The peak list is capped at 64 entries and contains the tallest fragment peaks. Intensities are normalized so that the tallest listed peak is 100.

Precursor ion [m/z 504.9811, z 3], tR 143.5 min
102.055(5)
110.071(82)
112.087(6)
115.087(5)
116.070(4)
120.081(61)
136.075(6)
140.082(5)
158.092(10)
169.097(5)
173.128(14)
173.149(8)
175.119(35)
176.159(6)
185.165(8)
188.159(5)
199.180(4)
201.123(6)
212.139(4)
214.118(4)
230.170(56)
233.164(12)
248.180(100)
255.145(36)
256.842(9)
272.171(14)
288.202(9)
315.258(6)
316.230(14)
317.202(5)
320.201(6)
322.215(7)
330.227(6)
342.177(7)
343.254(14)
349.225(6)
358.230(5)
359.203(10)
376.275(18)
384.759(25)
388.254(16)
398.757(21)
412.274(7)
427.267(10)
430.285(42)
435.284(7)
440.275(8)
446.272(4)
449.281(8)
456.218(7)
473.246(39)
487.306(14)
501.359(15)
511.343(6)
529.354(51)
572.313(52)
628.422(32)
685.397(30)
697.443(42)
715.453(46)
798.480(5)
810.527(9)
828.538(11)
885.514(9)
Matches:
- (+229.16)-LSVVSLLVNSPR [confident]
Calculated mass: 1511.9238 Da
Precursor mass error: -1.5 ppm
Matched intensity: 54%
Measured neutral mass: 1511.921 Da
Order taken from the database: none
Peaks accounted for:
| m/z | ion |
|---|---|
| 112.087 | immonium R-17 |
| 158.092 | y1-17 |
| 173.128 | int SL-28 |
| 175.119 | y1 |
| 201.123 | int SL |
| 214.118 | int VN |
| 230.170 | cleaved tag |
| 255.145 | y2-17 |
| 272.171 | y2 |
| 315.258 | a1 |
| 342.177 | y3-17 |
| 343.254 | b1 |
| 359.203 | y3 |
| 412.274 | b2-18 |
| 430.285 | b2 |
| 456.218 | y4-17 |
| 473.246 | y4 |
| 501.359 | a3 |
| 511.343 | b3-18 |
| 529.354 | b3 |
| 572.313 | y5 |
| 628.422 | b4 |
| 685.397 | y6 |
| 697.443 | b5-18 |
| 715.453 | b5 |
| 798.480 | y7 |
| 810.527 | b6-18 |
| 828.538 | b6 |
| 885.514 | y8 |

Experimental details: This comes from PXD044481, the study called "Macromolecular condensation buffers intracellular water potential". Source species: Mus musculus. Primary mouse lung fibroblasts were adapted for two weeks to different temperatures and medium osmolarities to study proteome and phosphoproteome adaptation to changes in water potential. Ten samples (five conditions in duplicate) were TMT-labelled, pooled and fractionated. Recorded for this sample: material: primary lung fibroblasts; tmt channels: control, hypoosmotic, hyperosmotic, low temperature, high temperature (duplicates) mixed in one run. Protein digestion was performed with trypsin. How were the spectra acquired? On Q Exactive, using HCD.